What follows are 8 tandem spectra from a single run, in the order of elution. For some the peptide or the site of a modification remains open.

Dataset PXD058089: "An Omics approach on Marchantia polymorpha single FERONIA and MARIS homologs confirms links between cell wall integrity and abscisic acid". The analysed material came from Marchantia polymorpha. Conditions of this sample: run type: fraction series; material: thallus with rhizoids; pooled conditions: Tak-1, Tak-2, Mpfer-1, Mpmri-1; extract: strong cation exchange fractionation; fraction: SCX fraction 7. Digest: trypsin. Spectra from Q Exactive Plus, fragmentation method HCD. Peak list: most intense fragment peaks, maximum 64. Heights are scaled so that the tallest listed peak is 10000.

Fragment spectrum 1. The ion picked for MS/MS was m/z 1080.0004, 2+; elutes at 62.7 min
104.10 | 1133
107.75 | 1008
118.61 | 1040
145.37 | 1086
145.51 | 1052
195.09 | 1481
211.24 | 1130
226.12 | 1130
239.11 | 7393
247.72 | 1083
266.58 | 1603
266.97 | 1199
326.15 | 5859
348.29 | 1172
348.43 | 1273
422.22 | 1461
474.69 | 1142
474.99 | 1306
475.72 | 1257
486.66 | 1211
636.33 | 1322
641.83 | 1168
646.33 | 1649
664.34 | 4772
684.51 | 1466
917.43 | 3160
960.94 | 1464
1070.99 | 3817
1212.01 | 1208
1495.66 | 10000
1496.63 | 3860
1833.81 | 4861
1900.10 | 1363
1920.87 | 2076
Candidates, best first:
1. THSPQLPSDENSMEALTSSK: 60%
2. something unlisted: 40%
Neutral mass: 2157.986 Da
What each peak is:
104.10 | 1133 <unassigned>
107.75 | 1008 <unassigned>
118.61 | 1040 <unassigned>
145.37 | 1086 <unassigned>
145.51 | 1052 <unassigned>
195.09 | 1481 <unassigned>
211.24 | 1130 <unassigned>
226.12 | 1130 <int PQ>
239.11 | 7393 <b(2)>
247.72 | 1083 <unassigned>
266.58 | 1603 <unassigned>
266.97 | 1199 <unassigned>
326.15 | 5859 <b(3)>
348.29 | 1172 <unassigned>
348.43 | 1273 <unassigned>
422.22 | 1461 <y(4)>
474.69 | 1142 <unassigned>
474.99 | 1306 <unassigned>
475.72 | 1257 <unassigned>
486.66 | 1211 <unassigned>
636.33 | 1322 <unassigned>
641.83 | 1168 <unassigned>
646.33 | 1649 <b(6)-H2O>
664.34 | 4772 <b(6)>
684.51 | 1466 <unassigned>
917.43 | 3160 <y(17)++>
960.94 | 1464 <y(18)++>
1070.99 | 3817 <p-H2O++>
1212.01 | 1208 <unassigned>
1495.66 | 10000 <y(14)>
1496.63 | 3860 <unassigned>
1833.81 | 4861 <unassigned>
1900.10 | 1363 <unassigned>
1920.87 | 2076 <y(18)>

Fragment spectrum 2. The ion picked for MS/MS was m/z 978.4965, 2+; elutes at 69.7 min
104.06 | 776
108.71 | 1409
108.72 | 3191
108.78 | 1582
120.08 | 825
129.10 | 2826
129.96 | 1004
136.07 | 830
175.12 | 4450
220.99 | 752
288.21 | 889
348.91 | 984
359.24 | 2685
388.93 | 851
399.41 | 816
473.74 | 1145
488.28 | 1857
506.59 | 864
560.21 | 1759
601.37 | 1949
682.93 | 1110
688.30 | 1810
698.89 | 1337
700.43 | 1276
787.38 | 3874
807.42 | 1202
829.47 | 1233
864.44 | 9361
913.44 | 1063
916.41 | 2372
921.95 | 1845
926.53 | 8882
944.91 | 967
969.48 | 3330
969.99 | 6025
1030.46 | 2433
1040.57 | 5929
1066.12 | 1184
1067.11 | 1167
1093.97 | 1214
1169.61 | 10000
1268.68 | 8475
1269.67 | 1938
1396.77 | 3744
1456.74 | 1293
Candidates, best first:
1. LDNGC(cam)KVENPEVLEAIR: 99%
Neutral mass: 1954.978 Da
What each peak is:
104.06 | 776 <unassigned>
108.71 | 1409 <unassigned>
108.72 | 3191 <unassigned>
108.78 | 1582 <unassigned>
120.08 | 825 <unassigned>
129.10 | 2826 <unassigned>
129.96 | 1004 <unassigned>
136.07 | 830 <unassigned>
175.12 | 4450 <y(1)>
220.99 | 752 <unassigned>
288.21 | 889 <y(2)>
348.91 | 984 <unassigned>
359.24 | 2685 <y(3)>
388.93 | 851 <unassigned>
399.41 | 816 <unassigned>
473.74 | 1145 <unassigned>
488.28 | 1857 <y(4)>
506.59 | 864 <unassigned>
560.21 | 1759 <b(5)>
601.37 | 1949 <y(5)>
682.93 | 1110 <unassigned>
688.30 | 1810 <b(6)>
698.89 | 1337 <y(12)++>
700.43 | 1276 <y(6)>
787.38 | 3874 <b(7)>
807.42 | 1202 <y(14)++>
829.47 | 1233 <y(7)>
864.44 | 9361 <y(15)++>
913.44 | 1063 <y(16)-NH3++>
916.41 | 2372 <b(8)>
921.95 | 1845 <y(16)++>
926.53 | 8882 <y(8)>
944.91 | 967 <unassigned>
969.48 | 3330 <p-H2O++>
969.99 | 6025 <p-NH3++>
1030.46 | 2433 <b(9)>
1040.57 | 5929 <y(9)>
1066.12 | 1184 <unassigned>
1067.11 | 1167 <unassigned>
1093.97 | 1214 <unassigned>
1169.61 | 10000 <y(10)>
1268.68 | 8475 <y(11)>
1269.67 | 1938 <unassigned>
1396.77 | 3744 <y(12)>
1456.74 | 1293 <unassigned>

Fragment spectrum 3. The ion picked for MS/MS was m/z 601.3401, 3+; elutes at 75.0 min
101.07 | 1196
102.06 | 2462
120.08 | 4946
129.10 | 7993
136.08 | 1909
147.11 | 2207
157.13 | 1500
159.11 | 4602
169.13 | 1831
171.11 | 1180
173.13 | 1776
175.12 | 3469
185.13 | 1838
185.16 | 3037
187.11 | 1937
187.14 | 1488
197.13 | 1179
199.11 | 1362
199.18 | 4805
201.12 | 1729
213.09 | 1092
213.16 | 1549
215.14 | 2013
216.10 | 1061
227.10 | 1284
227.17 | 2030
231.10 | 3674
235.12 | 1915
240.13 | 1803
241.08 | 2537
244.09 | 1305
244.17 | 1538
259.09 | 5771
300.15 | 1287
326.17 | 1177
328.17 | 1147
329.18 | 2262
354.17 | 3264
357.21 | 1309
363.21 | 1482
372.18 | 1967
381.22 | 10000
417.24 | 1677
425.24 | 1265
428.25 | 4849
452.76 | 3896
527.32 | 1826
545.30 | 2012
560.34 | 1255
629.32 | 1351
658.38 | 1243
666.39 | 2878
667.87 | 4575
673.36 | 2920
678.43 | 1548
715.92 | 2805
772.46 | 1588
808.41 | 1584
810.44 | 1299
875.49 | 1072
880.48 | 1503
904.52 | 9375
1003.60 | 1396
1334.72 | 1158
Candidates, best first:
1. EELVAEKVPEALIPHK: 99%
Neutral mass: 1800.998 Da
What each peak is:
101.07 | 1196 <unassigned>
102.06 | 2462 <a(1)>
120.08 | 4946 <unassigned>
129.10 | 7993 <y(1)-H2O>
136.08 | 1909 <unassigned>
147.11 | 2207 <y(1)>
157.13 | 1500 <unassigned>
159.11 | 4602 <unassigned>
169.13 | 1831 <unassigned>
171.11 | 1180 <unassigned>
173.13 | 1776 <unassigned>
175.12 | 3469 <unassigned>
185.13 | 1838 <unassigned>
185.16 | 3037 <unassigned>
187.11 | 1937 <unassigned>
187.14 | 1488 <unassigned>
197.13 | 1179 <unassigned>
199.11 | 1362 <unassigned>
199.18 | 4805 <unassigned>
201.12 | 1729 <unassigned>
213.09 | 1092 <unassigned>
213.16 | 1549 <unassigned>
215.14 | 2013 <unassigned>
216.10 | 1061 <unassigned>
227.10 | 1284 <unassigned>
227.17 | 2030 <unassigned>
231.10 | 3674 <a(2)>
235.12 | 1915 <unassigned>
240.13 | 1803 <unassigned>
241.08 | 2537 <b(2)-H2O>
244.09 | 1305 <unassigned>
244.17 | 1538 <unassigned>
259.09 | 5771 <b(2)>
300.15 | 1287 <int VAE>
326.17 | 1177 <int VPE>
328.17 | 1147 <unassigned>
329.18 | 2262 <int AEK>
354.17 | 3264 <b(3)-H2O>
357.21 | 1309 <int EKV>
363.21 | 1482 <y(3)-H2O>
372.18 | 1967 <b(3)>
381.22 | 10000 <y(3)>
417.24 | 1677 <unassigned>
425.24 | 1265 <unassigned>
428.25 | 4849 <int VAEK>
452.76 | 3896 <y(8)++>
527.32 | 1826 <unassigned>
545.30 | 2012 <unassigned>
560.34 | 1255 <unassigned>
629.32 | 1351 <unassigned>
658.38 | 1243 <unassigned>
666.39 | 2878 <y(12)++>
667.87 | 4575 <unassigned>
673.36 | 2920 <unassigned>
678.43 | 1548 <y(6)>
715.92 | 2805 <y(13)++>
772.46 | 1588 <y(14)++>
808.41 | 1584 <unassigned>
810.44 | 1299 <unassigned>
875.49 | 1072 <unassigned>
880.48 | 1503 <b(8)-H2O>
904.52 | 9375 <y(8)>
1003.60 | 1396 <y(9)>
1334.72 | 1158 <unassigned>

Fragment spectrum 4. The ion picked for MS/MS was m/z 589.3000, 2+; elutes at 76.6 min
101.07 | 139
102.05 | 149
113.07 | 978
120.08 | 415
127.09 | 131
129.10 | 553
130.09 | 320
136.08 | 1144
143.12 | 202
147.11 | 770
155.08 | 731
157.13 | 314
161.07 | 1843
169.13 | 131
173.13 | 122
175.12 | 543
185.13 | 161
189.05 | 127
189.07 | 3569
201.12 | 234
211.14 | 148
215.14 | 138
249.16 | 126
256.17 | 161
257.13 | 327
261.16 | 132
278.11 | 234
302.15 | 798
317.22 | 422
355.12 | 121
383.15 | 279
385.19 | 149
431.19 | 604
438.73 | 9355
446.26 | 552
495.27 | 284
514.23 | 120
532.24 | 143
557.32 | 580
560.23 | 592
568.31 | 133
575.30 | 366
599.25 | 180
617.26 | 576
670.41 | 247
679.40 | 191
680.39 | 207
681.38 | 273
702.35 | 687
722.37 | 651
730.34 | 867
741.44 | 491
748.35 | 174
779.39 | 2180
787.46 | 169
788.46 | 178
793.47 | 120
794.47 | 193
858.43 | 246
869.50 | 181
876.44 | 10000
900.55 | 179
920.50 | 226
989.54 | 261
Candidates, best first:
1. GMIPGFEEGIK: 99%
Neutral mass: 1176.585 Da
What each peak is:
101.07 | 139 <unassigned>
102.05 | 149 <immonium E>
113.07 | 978 <unassigned>
120.08 | 415 <immonium F>
127.09 | 131 <int PG-CO>
129.10 | 553 <y(1)-H2O>
130.09 | 320 <y(1)-NH3>
136.08 | 1144 <unassigned>
143.12 | 202 <unassigned>
147.11 | 770 <y(1)>
155.08 | 731 <int PG>
157.13 | 314 <unassigned>
161.07 | 1843 <a(2)>
169.13 | 131 <unassigned>
173.13 | 122 <unassigned>
175.12 | 543 <unassigned>
185.13 | 161 <unassigned>
189.05 | 127 <unassigned>
189.07 | 3569 <b(2)>
201.12 | 234 <unassigned>
211.14 | 148 <int IP>
215.14 | 138 <unassigned>
249.16 | 126 <unassigned>
256.17 | 161 <unassigned>
257.13 | 327 <unassigned>
261.16 | 132 <unassigned>
278.11 | 234 <unassigned>
302.15 | 798 <b(3)>
317.22 | 422 <y(3)>
355.12 | 121 <unassigned>
383.15 | 279 <unassigned>
385.19 | 149 <unassigned>
431.19 | 604 <int PGFE>
438.73 | 9355 <y(8)++>
446.26 | 552 <y(4)>
495.27 | 284 <y(9)++>
514.23 | 120 <unassigned>
532.24 | 143 <unassigned>
557.32 | 580 <unassigned>
560.23 | 592 <int PGFEE>
568.31 | 133 <unassigned>
575.30 | 366 <y(5)>
599.25 | 180 <unassigned>
617.26 | 576 <int PGFEEG>
670.41 | 247 <unassigned>
679.40 | 191 <unassigned>
680.39 | 207 <unassigned>
681.38 | 273 <unassigned>
702.35 | 687 <unassigned>
722.37 | 651 <y(6)>
730.34 | 867 <unassigned>
741.44 | 491 <unassigned>
748.35 | 174 <unassigned>
779.39 | 2180 <y(7)>
787.46 | 169 <unassigned>
788.46 | 178 <unassigned>
793.47 | 120 <unassigned>
794.47 | 193 <unassigned>
858.43 | 246 <y(8)-H2O>
869.50 | 181 <unassigned>
876.44 | 10000 <y(8)>
900.55 | 179 <unassigned>
920.50 | 226 <unassigned>
989.54 | 261 <unassigned>

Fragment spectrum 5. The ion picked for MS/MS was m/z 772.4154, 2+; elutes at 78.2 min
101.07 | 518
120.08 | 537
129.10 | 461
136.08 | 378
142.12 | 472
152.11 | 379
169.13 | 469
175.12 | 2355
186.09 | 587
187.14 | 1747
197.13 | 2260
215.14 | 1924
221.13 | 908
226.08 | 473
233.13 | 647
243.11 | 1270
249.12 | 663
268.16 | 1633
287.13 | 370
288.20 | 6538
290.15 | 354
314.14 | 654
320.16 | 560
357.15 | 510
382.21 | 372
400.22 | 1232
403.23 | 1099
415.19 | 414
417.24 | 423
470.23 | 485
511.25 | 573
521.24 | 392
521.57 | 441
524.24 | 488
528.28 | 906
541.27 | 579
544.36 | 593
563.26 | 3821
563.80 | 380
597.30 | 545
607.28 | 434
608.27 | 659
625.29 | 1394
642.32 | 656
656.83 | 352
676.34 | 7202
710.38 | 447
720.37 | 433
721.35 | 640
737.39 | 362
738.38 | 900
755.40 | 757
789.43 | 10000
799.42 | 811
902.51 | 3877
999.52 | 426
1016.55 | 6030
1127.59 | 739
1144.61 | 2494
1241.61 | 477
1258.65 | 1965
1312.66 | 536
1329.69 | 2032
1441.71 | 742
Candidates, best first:
1. LTANQNIILC(cam)DIR: 99%
Neutral mass: 1542.816 Da
What each peak is:
101.07 | 518 <immonium Q>
120.08 | 537 <unassigned>
129.10 | 461 <unassigned>
136.08 | 378 <unassigned>
142.12 | 472 <unassigned>
152.11 | 379 <unassigned>
169.13 | 469 <unassigned>
175.12 | 2355 <y(1)>
186.09 | 587 <int AN>
187.14 | 1747 <a(2)>
197.13 | 2260 <b(2)-H2O>
215.14 | 1924 <b(2)>
221.13 | 908 <unassigned>
226.08 | 473 <unassigned>
233.13 | 647 <unassigned>
243.11 | 1270 <int NQ>
249.12 | 663 <unassigned>
268.16 | 1633 <b(3)-H2O>
287.13 | 370 <int TAN>
288.20 | 6538 <y(2)>
290.15 | 354 <unassigned>
314.14 | 654 <int ANQ>
320.16 | 560 <unassigned>
357.15 | 510 <int NQN>
382.21 | 372 <b(4)-H2O>
400.22 | 1232 <b(4)>
403.23 | 1099 <y(3)>
415.19 | 414 <int TANQ>
417.24 | 423 <unassigned>
470.23 | 485 <int NQNI>
511.25 | 573 <b(5)-NH3>
521.24 | 392 <unassigned>
521.57 | 441 <unassigned>
524.24 | 488 <unassigned>
528.28 | 906 <b(5)>
541.27 | 579 <unassigned>
544.36 | 593 <unassigned>
563.26 | 3821 <y(4)>
563.80 | 380 <y(9)-H2O++>
597.30 | 545 <unassigned>
607.28 | 434 <unassigned>
608.27 | 659 <unassigned>
625.29 | 1394 <b(6)-NH3>
642.32 | 656 <b(6)>
656.83 | 352 <y(11)-NH3++>
676.34 | 7202 <y(5)>
710.38 | 447 <unassigned>
720.37 | 433 <unassigned>
721.35 | 640 <unassigned>
737.39 | 362 <b(7)-H2O>
738.38 | 900 <b(7)-NH3>
755.40 | 757 <b(7)>
789.43 | 10000 <y(6)>
799.42 | 811 <unassigned>
902.51 | 3877 <y(7)>
999.52 | 426 <unassigned>
1016.55 | 6030 <y(8)>
1127.59 | 739 <y(9)-NH3>
1144.61 | 2494 <y(9)>
1241.61 | 477 <unassigned>
1258.65 | 1965 <y(10)>
1312.66 | 536 <y(11)-NH3>
1329.69 | 2032 <y(11)>
1441.71 | 742 <unassigned>

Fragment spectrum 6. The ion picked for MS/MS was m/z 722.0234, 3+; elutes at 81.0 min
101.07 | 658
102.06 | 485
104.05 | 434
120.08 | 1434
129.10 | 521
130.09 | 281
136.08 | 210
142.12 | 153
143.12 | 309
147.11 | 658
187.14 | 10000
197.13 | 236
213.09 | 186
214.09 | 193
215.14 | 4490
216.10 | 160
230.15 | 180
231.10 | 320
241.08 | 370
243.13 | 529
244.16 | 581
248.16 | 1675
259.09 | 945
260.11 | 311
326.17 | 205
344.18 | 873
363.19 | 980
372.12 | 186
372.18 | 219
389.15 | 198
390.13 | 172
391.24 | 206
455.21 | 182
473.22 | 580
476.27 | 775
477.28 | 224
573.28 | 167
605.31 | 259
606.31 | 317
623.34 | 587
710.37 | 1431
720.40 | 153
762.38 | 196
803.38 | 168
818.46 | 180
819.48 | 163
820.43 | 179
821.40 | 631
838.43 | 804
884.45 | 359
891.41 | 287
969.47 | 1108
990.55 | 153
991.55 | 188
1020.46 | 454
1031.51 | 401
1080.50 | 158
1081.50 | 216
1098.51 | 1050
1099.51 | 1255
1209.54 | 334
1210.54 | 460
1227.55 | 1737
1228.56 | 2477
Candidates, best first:
1. KDLQLDGNFLEEENQFPK: 90%
Neutral mass: 2163.048 Da
What each peak is:
101.07 | 658 <immonium Q>
102.06 | 485 <immonium E>
104.05 | 434 <unassigned>
120.08 | 1434 <immonium F>
129.10 | 521 <y(1)-H2O>
130.09 | 281 <y(1)-NH3>
136.08 | 210 <unassigned>
142.12 | 153 <unassigned>
143.12 | 309 <unassigned>
147.11 | 658 <y(1)>
187.14 | 10000 <unassigned>
197.13 | 236 <unassigned>
213.09 | 186 <unassigned>
214.09 | 193 <unassigned>
215.14 | 4490 <unassigned>
216.10 | 160 <unassigned>
230.15 | 180 <unassigned>
231.10 | 320 <unassigned>
241.08 | 370 <unassigned>
243.13 | 529 <unassigned>
244.16 | 581 <y(2)>
248.16 | 1675 <unassigned>
259.09 | 945 <unassigned>
260.11 | 311 <unassigned>
326.17 | 205 <unassigned>
344.18 | 873 <unassigned>
363.19 | 980 <unassigned>
372.12 | 186 <unassigned>
372.18 | 219 <unassigned>
389.15 | 198 <unassigned>
390.13 | 172 <unassigned>
391.24 | 206 <y(3)>
455.21 | 182 <unassigned>
473.22 | 580 <unassigned>
476.27 | 775 <unassigned>
477.28 | 224 <unassigned>
573.28 | 167 <unassigned>
605.31 | 259 <unassigned>
606.31 | 317 <unassigned>
623.34 | 587 <unassigned>
710.37 | 1431 <unassigned>
720.40 | 153 <unassigned>
762.38 | 196 <y(6)>
803.38 | 168 <unassigned>
818.46 | 180 <unassigned>
819.48 | 163 <unassigned>
820.43 | 179 <unassigned>
821.40 | 631 <unassigned>
838.43 | 804 <unassigned>
884.45 | 359 <b(8)>
891.41 | 287 <y(7)>
969.47 | 1108 <unassigned>
990.55 | 153 <unassigned>
991.55 | 188 <unassigned>
1020.46 | 454 <y(8)>
1031.51 | 401 <b(9)>
1080.50 | 158 <unassigned>
1081.50 | 216 <unassigned>
1098.51 | 1050 <unassigned>
1099.51 | 1255 <unassigned>
1209.54 | 334 <unassigned>
1210.54 | 460 <unassigned>
1227.55 | 1737 <unassigned>
1228.56 | 2477 <unassigned>

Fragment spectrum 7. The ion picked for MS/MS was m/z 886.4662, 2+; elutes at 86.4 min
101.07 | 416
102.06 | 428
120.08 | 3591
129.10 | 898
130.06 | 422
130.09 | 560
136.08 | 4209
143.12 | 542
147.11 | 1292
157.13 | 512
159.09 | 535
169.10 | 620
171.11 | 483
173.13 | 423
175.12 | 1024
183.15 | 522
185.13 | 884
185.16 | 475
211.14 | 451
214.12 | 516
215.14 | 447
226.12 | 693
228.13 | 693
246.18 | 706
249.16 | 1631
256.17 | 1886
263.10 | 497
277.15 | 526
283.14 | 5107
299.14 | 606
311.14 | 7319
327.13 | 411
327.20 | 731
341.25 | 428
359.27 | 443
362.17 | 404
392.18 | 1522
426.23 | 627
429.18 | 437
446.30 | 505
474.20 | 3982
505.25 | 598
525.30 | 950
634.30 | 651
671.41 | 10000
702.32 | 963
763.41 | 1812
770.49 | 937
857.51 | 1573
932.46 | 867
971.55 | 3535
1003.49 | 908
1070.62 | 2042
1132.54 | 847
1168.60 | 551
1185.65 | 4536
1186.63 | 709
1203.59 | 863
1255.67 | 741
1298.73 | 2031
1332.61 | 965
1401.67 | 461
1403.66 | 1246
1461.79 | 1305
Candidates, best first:
1. FYYIDVNSVPQSLVK: 99%
Neutral mass: 1770.918 Da
What each peak is:
101.07 | 416 <immonium Q>
102.06 | 428 <unassigned>
120.08 | 3591 <immonium F>
129.10 | 898 <y(1)-H2O>
130.06 | 422 <unassigned>
130.09 | 560 <y(1)-NH3>
136.08 | 4209 <immonium Y>
143.12 | 542 <unassigned>
147.11 | 1292 <y(1)>
157.13 | 512 <unassigned>
159.09 | 535 <unassigned>
169.10 | 620 <unassigned>
171.11 | 483 <unassigned>
173.13 | 423 <unassigned>
175.12 | 1024 <unassigned>
183.15 | 522 <unassigned>
185.13 | 884 <unassigned>
185.16 | 475 <unassigned>
211.14 | 451 <unassigned>
214.12 | 516 <int VN>
215.14 | 447 <unassigned>
226.12 | 693 <int PQ>
228.13 | 693 <unassigned>
246.18 | 706 <y(2)>
249.16 | 1631 <int YI-CO>
256.17 | 1886 <unassigned>
263.10 | 497 <unassigned>
277.15 | 526 <int YI>
283.14 | 5107 <a(2)>
299.14 | 606 <int YY-CO>
311.14 | 7319 <b(2)>
327.13 | 411 <int YY>
327.20 | 731 <unassigned>
341.25 | 428 <y(3)-H2O>
359.27 | 443 <y(3)>
362.17 | 404 <unassigned>
392.18 | 1522 <int YID>
426.23 | 627 <int PQSL>
429.18 | 437 <unassigned>
446.30 | 505 <y(4)>
474.20 | 3982 <b(3)>
505.25 | 598 <unassigned>
525.30 | 950 <int PQSLV>
634.30 | 651 <unassigned>
671.41 | 10000 <y(6)>
702.32 | 963 <b(5)>
763.41 | 1812 <unassigned>
770.49 | 937 <unassigned>
857.51 | 1573 <y(8)>
932.46 | 867 <unassigned>
971.55 | 3535 <y(9)>
1003.49 | 908 <unassigned>
1070.62 | 2042 <y(10)>
1132.54 | 847 <unassigned>
1168.60 | 551 <unassigned>
1185.65 | 4536 <y(11)>
1186.63 | 709 <unassigned>
1203.59 | 863 <unassigned>
1255.67 | 741 <unassigned>
1298.73 | 2031 <y(12)>
1332.61 | 965 <unassigned>
1401.67 | 461 <unassigned>
1403.66 | 1246 <unassigned>
1461.79 | 1305 <y(13)>

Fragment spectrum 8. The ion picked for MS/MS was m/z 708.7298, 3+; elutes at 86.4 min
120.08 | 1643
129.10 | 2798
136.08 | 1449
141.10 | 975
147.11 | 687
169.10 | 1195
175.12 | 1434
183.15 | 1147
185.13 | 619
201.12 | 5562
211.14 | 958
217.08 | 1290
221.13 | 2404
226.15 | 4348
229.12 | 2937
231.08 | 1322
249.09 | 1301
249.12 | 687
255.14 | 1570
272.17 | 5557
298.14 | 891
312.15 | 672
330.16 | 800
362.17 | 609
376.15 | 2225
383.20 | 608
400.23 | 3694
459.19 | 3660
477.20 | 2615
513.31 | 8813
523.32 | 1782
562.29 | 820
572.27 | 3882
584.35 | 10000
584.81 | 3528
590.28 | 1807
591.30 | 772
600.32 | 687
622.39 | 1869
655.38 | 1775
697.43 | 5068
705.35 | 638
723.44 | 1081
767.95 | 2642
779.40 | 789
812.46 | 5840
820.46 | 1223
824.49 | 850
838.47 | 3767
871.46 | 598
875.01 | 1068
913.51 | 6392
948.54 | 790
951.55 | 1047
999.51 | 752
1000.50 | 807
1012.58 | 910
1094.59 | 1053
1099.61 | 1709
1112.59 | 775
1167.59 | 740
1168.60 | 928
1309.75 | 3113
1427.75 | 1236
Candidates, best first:
1. DLM(ox)TLPKPLSVTDLALQPR: 99%
Neutral mass: 2123.168 Da
What each peak is:
120.08 | 1643 <unassigned>
129.10 | 2798 <unassigned>
136.08 | 1449 <unassigned>
141.10 | 975 <unassigned>
147.11 | 687 <unassigned>
169.10 | 1195 <unassigned>
175.12 | 1434 <y(1)>
183.15 | 1147 <int LP-CO>
185.13 | 619 <int LA>
201.12 | 5562 <a(2)>
211.14 | 958 <int LP>
217.08 | 1290 <int TD>
221.13 | 2404 <unassigned>
226.15 | 4348 <int PK>
229.12 | 2937 <b(2)>
231.08 | 1322 <int M(ox)T-H2O>
249.09 | 1301 <int M(ox)T>
249.12 | 687 <unassigned>
255.14 | 1570 <y(2)-NH3>
272.17 | 5557 <y(2)>
298.14 | 891 <unassigned>
312.15 | 672 <b(3)-CH4SO>
330.16 | 800 <int TDL>
362.17 | 609 <int LM(ox)T>
376.15 | 2225 <b(3)>
383.20 | 608 <unassigned>
400.23 | 3694 <y(3)>
459.19 | 3660 <b(4)-H2O>
477.20 | 2615 <b(4)>
513.31 | 8813 <y(4)>
523.32 | 1782 <int PKPLS>
562.29 | 820 <a(5)>
572.27 | 3882 <b(5)-H2O>
584.35 | 10000 <y(5)>
584.81 | 3528 <unassigned>
590.28 | 1807 <b(5)>
591.30 | 772 <unassigned>
600.32 | 687 <unassigned>
622.39 | 1869 <int PKPLSV>
655.38 | 1775 <y(12)++>
697.43 | 5068 <y(6)>
705.35 | 638 <unassigned>
723.44 | 1081 <unassigned>
767.95 | 2642 <y(14)++>
779.40 | 789 <unassigned>
812.46 | 5840 <y(7)>
820.46 | 1223 <unassigned>
824.49 | 850 <y(15)++>
838.47 | 3767 <unassigned>
871.46 | 598 <unassigned>
875.01 | 1068 <y(16)++>
913.51 | 6392 <y(8)>
948.54 | 790 <y(17)++>
951.55 | 1047 <unassigned>
999.51 | 752 <unassigned>
1000.50 | 807 <unassigned>
1012.58 | 910 <y(9)>
1094.59 | 1053 <b(10)-H2O>
1099.61 | 1709 <y(10)>
1112.59 | 775 <b(10)>
1167.59 | 740 <unassigned>
1168.60 | 928 <unassigned>
1309.75 | 3113 <y(12)>
1427.75 | 1236 <b(13)>